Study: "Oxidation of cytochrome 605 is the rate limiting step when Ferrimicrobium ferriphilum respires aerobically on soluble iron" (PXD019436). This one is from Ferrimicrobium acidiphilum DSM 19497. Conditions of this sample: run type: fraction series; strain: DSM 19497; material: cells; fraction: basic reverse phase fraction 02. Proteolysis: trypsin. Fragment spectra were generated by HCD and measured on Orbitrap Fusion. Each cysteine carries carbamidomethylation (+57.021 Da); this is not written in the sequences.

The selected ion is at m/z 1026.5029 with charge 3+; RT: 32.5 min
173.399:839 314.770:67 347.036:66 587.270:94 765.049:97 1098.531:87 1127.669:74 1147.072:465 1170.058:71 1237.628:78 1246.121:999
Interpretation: TVEEQPTPPTAPVAEEESSEEELARPVR 0.60
Identified fragments: 1098.531: y20(2+), 1147.072: y21(2+), 1246.121: y23(2+), 587.270: b5, 1237.628: y23-NH3(2+)